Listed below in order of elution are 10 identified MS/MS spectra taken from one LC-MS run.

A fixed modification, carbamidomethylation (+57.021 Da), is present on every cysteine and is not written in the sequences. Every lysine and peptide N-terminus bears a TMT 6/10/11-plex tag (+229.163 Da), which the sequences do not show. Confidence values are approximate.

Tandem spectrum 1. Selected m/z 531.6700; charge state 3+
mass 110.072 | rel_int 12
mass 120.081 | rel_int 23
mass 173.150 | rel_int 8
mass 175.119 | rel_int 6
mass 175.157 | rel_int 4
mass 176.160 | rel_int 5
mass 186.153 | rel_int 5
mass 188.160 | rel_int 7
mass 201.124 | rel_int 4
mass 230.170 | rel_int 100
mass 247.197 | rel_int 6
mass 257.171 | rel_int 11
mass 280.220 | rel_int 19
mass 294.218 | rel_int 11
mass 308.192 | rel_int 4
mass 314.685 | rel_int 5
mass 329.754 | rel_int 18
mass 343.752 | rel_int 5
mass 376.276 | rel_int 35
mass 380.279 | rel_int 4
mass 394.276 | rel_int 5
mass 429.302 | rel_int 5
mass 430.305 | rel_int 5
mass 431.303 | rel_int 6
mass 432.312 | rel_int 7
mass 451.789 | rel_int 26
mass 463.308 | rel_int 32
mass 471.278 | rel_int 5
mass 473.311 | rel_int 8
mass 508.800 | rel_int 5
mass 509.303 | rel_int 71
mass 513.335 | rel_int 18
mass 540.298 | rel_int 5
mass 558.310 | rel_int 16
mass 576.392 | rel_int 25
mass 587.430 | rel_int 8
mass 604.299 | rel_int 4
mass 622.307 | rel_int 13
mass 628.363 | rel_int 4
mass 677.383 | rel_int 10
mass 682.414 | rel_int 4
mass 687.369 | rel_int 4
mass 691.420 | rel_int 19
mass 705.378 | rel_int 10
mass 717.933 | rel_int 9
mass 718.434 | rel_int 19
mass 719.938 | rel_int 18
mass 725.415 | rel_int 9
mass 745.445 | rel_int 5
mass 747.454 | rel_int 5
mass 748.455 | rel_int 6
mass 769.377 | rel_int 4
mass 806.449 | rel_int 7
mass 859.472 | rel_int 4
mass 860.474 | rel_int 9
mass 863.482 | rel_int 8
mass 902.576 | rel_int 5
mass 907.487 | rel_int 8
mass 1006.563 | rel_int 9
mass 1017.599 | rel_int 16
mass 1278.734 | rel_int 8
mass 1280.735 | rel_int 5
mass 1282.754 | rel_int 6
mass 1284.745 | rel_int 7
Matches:
1. KVTDDISK (0.99)
Theoretical neutral mass: 1591.9754 Da
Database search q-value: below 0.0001
Protein: Nebulin (Neb, A0A571BF58)
Fragment matches: whole tag (230.170), b5^2 (509.303), y1 (376.276), y2 (463.308), b4^2 (451.789), y3 (576.392), y4 (691.420), b5 (1017.599), b1^2 (294.218), y7 (1006.563), y6 (907.487), b1 (587.430), y5 (806.449), b2^2 (343.752), b4 (902.576), b3^2 (394.276)

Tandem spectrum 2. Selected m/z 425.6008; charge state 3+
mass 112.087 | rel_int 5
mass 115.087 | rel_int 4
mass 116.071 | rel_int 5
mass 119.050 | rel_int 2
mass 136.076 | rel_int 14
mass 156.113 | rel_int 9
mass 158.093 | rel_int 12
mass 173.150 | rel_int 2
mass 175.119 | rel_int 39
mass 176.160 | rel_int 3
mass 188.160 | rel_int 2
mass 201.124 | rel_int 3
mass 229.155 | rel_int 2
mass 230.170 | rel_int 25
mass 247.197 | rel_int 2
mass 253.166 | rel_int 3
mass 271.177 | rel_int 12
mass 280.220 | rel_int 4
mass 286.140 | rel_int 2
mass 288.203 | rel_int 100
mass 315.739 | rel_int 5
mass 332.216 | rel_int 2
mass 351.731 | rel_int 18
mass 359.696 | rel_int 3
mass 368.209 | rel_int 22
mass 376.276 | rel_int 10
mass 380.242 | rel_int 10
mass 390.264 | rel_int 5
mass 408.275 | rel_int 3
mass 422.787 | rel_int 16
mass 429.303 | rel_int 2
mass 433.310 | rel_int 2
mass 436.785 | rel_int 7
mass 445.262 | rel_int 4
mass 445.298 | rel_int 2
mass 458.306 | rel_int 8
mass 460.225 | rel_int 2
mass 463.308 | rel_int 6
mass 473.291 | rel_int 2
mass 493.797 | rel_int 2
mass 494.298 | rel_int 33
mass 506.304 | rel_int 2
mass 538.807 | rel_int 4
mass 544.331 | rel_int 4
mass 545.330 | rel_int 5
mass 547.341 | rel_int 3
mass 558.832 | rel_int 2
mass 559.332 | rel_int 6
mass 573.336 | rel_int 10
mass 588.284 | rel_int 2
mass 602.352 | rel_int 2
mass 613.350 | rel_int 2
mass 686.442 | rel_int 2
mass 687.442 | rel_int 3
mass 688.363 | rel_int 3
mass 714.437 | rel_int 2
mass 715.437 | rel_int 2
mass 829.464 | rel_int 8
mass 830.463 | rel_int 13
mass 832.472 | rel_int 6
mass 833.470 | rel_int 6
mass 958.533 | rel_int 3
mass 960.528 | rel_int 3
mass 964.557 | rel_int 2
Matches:
1. KDGLDLR (0.99)
Theoretical neutral mass: 1273.7760 Da
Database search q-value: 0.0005
Protein: Actin-binding LIM protein 2 (Ablim2, Q8BL65)
Fragment matches: y2 (288.203), y1 (175.119), b5^2 (494.298), whole tag (230.170), b2^2 (351.731), y1-NH3 (158.093), y2-NH3 (271.177), b3^2 (380.242), y5 (573.336), b4^2 (436.785), imm R-NH3 (112.087), y6 (688.363), int DGL (286.140)

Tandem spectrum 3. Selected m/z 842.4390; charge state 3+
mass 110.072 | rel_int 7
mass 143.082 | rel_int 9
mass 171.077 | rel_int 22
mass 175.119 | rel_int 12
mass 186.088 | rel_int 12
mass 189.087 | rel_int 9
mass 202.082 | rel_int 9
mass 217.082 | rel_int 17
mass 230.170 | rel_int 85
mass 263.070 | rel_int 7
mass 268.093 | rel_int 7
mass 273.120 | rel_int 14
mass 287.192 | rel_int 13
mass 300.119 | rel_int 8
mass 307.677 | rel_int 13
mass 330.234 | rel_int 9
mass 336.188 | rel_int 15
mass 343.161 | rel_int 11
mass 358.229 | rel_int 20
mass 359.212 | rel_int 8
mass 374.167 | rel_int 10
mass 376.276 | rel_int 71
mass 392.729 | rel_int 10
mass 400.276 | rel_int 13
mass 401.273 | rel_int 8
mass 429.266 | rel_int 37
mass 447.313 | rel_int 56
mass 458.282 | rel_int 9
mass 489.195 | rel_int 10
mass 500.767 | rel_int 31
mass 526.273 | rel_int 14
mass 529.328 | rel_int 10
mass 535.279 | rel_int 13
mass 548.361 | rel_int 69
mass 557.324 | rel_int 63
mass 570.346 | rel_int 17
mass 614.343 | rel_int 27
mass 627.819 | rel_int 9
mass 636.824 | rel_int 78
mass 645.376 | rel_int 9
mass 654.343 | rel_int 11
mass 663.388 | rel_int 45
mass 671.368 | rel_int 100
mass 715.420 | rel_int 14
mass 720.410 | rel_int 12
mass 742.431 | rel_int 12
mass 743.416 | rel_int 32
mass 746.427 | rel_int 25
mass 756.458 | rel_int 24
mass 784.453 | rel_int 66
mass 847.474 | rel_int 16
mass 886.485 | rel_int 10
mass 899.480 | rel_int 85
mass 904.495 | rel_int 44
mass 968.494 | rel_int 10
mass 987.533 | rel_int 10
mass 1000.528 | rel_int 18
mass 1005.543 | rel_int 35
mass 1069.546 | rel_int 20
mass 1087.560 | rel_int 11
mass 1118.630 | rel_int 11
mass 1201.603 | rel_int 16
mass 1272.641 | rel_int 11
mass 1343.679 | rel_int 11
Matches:
1. GAAQGGLDTSNAALTGTM(ox)DTAK (0.99)
Theoretical neutral mass: 2524.2845 Da
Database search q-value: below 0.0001
Protein: Perilipin-4 (Plin4, O88492)
Fragment matches: b6 (671.368), b8 (899.480), whole tag (230.170), y1 (376.276), y3 (548.361), b7 (784.453), b4 (557.324), y2 (447.313), y4 (663.388), y7-CH4SO (904.495), b3 (429.266), y8-CH4SO (1005.543), b5 (614.343), y5-CH4SO (746.427), a7 (756.458), int TS-H2O (171.077), y8 (1069.546), b2 (358.229), b9 (1000.528), int DT (217.082), y6-CH4SO (847.474), b11 (1201.603), int SNA (273.120), y8-H2O^2 (526.273), y8^2 (535.279), b1 (287.192), int QG (186.088), b12 (1272.641), b10 (1087.560), b6-NH3 (654.343), y9-CH4SO (1118.630), b13 (1343.679), int GGLD (343.161), a4 (529.328), int TSNA (374.167), y7 (968.494), int AA (143.082), int TS (189.087), a2 (330.234), int SN (202.082), y4-H2O (645.376), a3 (401.273), int M(ox)D (263.070)

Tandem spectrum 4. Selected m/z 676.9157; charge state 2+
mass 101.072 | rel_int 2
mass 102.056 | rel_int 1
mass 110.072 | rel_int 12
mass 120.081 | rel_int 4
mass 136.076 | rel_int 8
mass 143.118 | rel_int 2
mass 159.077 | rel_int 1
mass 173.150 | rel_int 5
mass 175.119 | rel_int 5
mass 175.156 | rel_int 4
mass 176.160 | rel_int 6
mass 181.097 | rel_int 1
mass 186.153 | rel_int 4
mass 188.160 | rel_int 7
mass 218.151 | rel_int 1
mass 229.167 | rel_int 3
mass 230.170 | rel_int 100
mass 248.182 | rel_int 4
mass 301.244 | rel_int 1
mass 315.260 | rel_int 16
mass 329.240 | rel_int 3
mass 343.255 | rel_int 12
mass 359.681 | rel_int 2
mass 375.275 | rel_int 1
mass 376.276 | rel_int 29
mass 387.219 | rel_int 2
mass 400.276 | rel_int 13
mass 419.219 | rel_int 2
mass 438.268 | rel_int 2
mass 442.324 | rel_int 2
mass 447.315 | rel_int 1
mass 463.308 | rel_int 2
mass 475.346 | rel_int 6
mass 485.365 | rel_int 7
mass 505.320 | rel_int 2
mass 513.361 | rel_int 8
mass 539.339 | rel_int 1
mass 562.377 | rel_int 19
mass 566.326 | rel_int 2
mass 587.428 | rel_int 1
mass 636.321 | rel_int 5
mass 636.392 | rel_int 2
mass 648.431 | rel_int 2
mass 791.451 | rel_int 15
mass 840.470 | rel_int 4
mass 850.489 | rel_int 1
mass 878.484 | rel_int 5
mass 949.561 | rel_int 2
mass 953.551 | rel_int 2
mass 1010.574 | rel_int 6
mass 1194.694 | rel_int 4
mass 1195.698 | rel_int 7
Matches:
1. IGLYDSVK (0.99)
Theoretical neutral mass: 1351.8117 Da
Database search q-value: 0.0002
Fragment matches: whole tag (230.170), y1 (376.276), y3 (562.377), a1 (315.260), b5 (791.451), b2 (400.276), b1 (343.255), b3 (513.361), imm Y (136.076), a3 (485.365), y7 (1010.574), y2 (475.346), b6 (878.484), y5 (840.470), y6 (953.551), a6 (850.489)

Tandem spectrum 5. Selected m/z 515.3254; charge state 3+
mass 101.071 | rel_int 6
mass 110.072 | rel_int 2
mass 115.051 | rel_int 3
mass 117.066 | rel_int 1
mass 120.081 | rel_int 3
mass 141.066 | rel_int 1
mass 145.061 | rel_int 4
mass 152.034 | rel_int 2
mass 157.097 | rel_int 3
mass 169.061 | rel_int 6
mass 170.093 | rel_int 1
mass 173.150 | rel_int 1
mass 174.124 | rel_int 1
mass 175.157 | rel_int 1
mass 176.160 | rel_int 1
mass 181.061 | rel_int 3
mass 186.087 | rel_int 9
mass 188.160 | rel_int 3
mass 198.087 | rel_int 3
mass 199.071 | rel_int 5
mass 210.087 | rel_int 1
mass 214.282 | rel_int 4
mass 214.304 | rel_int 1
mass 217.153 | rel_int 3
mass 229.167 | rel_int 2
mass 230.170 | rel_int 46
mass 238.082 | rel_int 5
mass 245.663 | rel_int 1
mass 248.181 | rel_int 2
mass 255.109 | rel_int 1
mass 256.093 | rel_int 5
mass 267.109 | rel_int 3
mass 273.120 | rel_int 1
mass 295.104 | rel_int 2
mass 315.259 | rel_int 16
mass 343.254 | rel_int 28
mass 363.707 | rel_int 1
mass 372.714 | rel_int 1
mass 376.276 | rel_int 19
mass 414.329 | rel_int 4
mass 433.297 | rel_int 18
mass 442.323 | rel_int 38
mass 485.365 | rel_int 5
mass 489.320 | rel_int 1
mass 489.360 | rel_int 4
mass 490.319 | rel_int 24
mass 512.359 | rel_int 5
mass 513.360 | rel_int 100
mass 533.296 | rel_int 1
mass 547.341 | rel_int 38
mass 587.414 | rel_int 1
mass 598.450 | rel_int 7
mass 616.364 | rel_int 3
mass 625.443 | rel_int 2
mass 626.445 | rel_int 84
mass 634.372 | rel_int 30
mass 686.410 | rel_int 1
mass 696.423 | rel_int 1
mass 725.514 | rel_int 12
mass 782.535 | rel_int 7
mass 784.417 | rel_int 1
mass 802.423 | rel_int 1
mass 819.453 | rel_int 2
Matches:
1. IVALVGQSGGGK (0.99)
Theoretical neutral mass: 1542.9499 Da
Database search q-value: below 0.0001
Protein: Mitochondrial potassium channel ATP-binding subunit (Abcb8, Q9CXJ4)
Fragment matches: b3 (513.360), b4 (626.445), whole tag (230.170), y4 (547.341), b2 (442.323), y5 (634.372), b1 (343.254), y3 (490.319), y1 (376.276), y2 (433.297), a1 (315.259), b5 (725.514), int GQ (186.087), b6 (782.535), a4 (598.450), imm Q (101.071), a3 (485.365), a2 (414.329), int SG (145.061), y2^2 (217.153), int VG (157.097), int GG (115.051), y5-H2O (616.364), y7 (819.453), y7-NH3 (802.423), int SG-CO (117.066), int GQS-H2O (255.109), y3^2 (245.663), y6-H2O^2 (372.714), int GQS (273.120)

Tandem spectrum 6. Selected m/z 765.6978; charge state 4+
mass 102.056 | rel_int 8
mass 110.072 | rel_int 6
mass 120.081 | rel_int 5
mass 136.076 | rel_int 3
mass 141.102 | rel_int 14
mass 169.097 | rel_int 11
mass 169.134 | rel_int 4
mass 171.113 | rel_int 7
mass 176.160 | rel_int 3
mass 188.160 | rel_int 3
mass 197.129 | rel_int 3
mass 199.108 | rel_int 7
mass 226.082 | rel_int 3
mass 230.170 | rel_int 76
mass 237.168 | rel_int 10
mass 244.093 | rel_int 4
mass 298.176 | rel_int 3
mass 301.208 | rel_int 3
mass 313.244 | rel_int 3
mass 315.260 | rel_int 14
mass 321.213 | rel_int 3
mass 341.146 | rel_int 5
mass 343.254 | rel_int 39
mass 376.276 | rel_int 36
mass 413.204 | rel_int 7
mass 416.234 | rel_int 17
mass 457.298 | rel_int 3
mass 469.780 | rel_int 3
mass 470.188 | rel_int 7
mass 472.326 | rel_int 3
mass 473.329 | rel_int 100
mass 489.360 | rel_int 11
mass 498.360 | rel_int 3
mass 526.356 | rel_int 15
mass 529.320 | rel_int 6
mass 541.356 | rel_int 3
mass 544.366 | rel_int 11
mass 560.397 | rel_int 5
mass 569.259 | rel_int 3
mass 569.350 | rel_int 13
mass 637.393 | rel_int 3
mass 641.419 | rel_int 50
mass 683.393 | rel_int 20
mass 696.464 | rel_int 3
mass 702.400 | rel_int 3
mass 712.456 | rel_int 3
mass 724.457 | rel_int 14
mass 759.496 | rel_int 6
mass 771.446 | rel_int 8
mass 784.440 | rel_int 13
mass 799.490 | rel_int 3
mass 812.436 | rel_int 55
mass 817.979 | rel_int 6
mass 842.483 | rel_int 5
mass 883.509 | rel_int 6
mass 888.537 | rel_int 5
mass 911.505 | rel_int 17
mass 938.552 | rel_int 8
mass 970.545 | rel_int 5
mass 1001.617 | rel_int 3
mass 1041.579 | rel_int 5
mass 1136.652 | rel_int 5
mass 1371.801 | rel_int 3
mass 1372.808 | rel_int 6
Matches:
1. IPENEVPTPAKPVTDLTSAPAPK (0.99)
Theoretical neutral mass: 3058.7523 Da
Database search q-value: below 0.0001
Protein: Intersectin-1 (Itsn1, Q9Z0R4)
Fragment matches: y2 (473.329), whole tag (230.170), b5 (812.436), y4 (641.419), b1 (343.254), y1 (376.276), b4 (683.393), b6 (911.505), y3-H2O (526.356), int PTPAK (724.457), int PA-CO (141.102), a1 (315.260), b3 (569.350), a5 (784.440), y3 (544.366), int PA (169.097), y2^2 (237.168), imm E (102.056), int PENE (470.188), int PT (199.108), int PVTD (413.204), int PT-CO (171.113), y7-NH3 (883.509), b11^2 (817.979), int PEN (341.146), int VP-CO (169.134), int EN (244.093), y5 (712.456), y6 (799.490), int VPT (298.176), int PENEV (569.259), int VP (197.129), y4^2 (321.213), a3 (541.356), int EN-H2O (226.082)

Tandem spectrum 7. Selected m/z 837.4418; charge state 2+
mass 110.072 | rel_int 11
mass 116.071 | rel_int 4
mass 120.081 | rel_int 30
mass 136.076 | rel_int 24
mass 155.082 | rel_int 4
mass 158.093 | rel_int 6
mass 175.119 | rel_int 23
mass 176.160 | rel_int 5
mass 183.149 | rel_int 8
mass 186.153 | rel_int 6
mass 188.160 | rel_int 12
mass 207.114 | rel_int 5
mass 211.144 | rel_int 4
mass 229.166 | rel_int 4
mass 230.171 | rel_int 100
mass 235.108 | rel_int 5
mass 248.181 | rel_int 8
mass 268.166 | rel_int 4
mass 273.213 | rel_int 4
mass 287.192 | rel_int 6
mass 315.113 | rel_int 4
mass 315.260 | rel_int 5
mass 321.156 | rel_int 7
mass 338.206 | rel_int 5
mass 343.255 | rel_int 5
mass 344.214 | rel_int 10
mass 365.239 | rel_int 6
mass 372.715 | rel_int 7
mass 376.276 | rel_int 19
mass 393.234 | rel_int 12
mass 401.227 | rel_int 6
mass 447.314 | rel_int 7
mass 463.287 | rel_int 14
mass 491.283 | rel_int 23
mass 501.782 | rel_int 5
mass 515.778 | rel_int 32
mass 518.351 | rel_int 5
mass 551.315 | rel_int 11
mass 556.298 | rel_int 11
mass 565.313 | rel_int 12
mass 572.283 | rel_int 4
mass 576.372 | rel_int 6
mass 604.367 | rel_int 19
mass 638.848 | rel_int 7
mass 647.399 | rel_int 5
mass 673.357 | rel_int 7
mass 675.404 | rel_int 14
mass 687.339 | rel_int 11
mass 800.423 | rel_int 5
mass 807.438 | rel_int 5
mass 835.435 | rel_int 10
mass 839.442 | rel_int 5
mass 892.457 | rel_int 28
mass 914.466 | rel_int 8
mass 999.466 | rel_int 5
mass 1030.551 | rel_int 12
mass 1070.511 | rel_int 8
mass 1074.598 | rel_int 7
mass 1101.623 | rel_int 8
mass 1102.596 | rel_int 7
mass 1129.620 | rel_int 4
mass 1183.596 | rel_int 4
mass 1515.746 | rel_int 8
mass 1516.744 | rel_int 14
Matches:
1. GGFLACGPLYAYR (0.99)
Theoretical neutral mass: 1672.8598 Da
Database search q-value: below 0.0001
Protein: Integrin alpha-1 (Itga1, Q3V3R4)
Fragment matches: whole tag (230.171), imm F (120.081), b7 (892.457), imm Y (136.076), b3 (491.283), y1 (175.119), b4 (604.367), b5 (675.404), a3 (463.287), b2 (344.214), b6 (835.435), y9 (1070.511), a9 (1074.598), y2-NH3 (321.156), b9 (1102.596), a4 (576.372), y1-NH3 (158.093), b1 (287.192), y7 (839.442), a6 (807.438), y8 (999.466), y10 (1183.596), y4 (572.283), int CGP (315.113), int GPL (268.166)

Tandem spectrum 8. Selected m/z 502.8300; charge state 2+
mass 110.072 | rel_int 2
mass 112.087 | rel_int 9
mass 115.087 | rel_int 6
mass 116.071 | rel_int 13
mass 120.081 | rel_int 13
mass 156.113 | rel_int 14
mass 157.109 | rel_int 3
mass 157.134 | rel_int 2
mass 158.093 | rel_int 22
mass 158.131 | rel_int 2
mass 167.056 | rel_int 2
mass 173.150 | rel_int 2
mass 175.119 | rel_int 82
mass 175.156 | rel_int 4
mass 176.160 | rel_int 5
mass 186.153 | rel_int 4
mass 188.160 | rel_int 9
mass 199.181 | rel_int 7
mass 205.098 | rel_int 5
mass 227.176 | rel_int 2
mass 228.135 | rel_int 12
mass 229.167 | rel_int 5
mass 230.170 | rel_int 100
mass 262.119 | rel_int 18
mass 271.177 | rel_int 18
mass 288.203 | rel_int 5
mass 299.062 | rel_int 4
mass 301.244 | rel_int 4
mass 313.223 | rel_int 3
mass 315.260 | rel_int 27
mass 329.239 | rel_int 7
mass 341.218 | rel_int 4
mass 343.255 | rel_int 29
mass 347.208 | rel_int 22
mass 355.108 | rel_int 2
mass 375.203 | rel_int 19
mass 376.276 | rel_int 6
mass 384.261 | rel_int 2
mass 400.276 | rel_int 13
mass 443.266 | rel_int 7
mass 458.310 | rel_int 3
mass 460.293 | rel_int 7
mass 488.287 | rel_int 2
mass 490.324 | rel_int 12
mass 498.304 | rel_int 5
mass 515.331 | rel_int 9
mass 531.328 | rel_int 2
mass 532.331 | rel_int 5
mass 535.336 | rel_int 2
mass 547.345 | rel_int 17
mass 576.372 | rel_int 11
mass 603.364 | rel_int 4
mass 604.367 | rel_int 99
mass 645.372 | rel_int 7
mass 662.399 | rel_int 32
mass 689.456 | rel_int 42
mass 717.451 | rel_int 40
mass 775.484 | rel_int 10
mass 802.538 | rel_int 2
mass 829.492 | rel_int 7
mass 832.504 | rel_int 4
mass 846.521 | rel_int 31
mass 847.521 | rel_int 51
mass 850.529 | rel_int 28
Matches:
1. IFGGLIR (0.98)
Theoretical neutral mass: 1003.6381 Da
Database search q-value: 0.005
Protein: Band 3 anion transport protein (Slc4a1, P04919)
Fragment matches: whole tag (230.170), b4 (604.367), y1 (175.119), a5 (689.456), b5 (717.451), y6 (662.399), b1 (343.255), a1 (315.260), y1-NH3 (158.093), int FGGL (375.203), int FGG (262.119), y2-NH3 (271.177), b3 (547.345), imm F (120.081), int GGL (228.135), b2 (490.324), a4 (576.372), y5 (515.331), imm R-NH3 (112.087), y6-NH3 (645.372), int LI-CO (199.181), y5-NH3 (498.304), y2 (288.203), int FG (205.098), int GGLI (341.218), y1-H2O (157.109), y4 (458.310), y3-NH3 (384.261), int LI (227.176)

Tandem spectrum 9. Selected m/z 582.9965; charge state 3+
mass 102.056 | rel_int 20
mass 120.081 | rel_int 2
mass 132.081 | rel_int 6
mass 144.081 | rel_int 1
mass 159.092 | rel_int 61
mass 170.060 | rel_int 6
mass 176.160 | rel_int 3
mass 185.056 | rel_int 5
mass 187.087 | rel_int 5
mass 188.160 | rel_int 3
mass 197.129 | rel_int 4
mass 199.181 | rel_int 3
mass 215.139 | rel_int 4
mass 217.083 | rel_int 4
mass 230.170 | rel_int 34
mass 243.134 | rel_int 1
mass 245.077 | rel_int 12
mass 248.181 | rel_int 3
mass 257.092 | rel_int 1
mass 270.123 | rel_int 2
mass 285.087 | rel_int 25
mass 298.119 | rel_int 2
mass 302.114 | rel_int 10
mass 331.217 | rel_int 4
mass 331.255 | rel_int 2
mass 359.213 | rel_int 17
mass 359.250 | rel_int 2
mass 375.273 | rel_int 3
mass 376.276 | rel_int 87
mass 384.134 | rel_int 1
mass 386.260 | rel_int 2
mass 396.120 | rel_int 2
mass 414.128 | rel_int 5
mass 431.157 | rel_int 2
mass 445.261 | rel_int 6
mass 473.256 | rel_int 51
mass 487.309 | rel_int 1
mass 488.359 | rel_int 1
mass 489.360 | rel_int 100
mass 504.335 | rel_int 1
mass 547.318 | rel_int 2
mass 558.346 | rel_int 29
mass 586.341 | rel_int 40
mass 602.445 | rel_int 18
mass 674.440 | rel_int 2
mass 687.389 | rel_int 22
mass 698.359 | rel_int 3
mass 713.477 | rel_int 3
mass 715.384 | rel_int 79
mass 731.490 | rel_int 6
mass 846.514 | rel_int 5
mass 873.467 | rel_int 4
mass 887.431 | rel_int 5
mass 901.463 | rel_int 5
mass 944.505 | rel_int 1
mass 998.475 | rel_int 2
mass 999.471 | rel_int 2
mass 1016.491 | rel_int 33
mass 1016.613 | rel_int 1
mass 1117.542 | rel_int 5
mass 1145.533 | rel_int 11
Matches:
1. ENLEWDEILK (0.99)
Theoretical neutral mass: 1745.9605 Da
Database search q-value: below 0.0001
Protein: Xin actin-binding repeat-containing protein 2 (Xirp2, Q4U4S6)
Fragment matches: y2 (489.360), y1 (376.276), b4 (715.384), imm W (159.092), b2 (473.256), b3 (586.341), whole tag (230.170), b6 (1016.491), a3 (558.346), a4 (687.389), imm E (102.056), y3 (602.445), b1 (359.213), int DE (245.077), b7 (1145.533), int WD (302.114), y4 (731.490), a2 (445.261), y5 (846.514), b5 (901.463), a7 (1117.542), a1 (331.217), int LE-CO (215.139), int DE-CO (217.083), a5 (873.467), y4-H2O (713.477), b4-NH3 (698.359), b6-NH3 (999.471), b6-H2O (998.475), y1-NH3 (359.250), int EWD (431.157), int LE (243.134)

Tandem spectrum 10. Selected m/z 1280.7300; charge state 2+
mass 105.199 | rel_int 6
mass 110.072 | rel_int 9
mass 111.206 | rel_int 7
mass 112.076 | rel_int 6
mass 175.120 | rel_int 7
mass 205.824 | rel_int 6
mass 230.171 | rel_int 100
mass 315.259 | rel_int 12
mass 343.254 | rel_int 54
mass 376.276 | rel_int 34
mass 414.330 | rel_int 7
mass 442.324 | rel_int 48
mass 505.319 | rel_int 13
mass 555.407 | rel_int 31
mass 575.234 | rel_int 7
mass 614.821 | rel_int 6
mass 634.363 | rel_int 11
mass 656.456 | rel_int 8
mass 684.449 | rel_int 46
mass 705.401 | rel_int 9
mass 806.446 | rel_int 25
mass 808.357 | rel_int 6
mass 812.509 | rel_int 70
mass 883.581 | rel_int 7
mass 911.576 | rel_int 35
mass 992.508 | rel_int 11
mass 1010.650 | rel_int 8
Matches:
1. LVLEQVVTSIASVADTAEEK (0.99)
Theoretical neutral mass: 2559.4413 Da
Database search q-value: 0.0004
Protein: Importin-5 (Ipo5, Q8BKC5)
Fragment matches: whole tag (230.171), b5 (812.509), b1 (343.254), b2 (442.324), b4 (684.449), b6 (911.576), y1 (376.276), b3 (555.407), y5 (806.446), y2 (505.319), a1 (315.259), y7 (992.508), y3 (634.363), y4 (705.401), b7 (1010.650), a4 (656.456), a6 (883.581), a2 (414.330)

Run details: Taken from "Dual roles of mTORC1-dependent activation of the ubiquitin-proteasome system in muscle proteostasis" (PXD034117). Sample organism: Mus musculus. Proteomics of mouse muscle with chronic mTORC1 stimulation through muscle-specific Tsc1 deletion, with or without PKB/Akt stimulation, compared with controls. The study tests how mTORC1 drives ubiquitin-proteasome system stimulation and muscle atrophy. Protein cleavage by trypsin. Spectra were acquired on Q Exactive HF.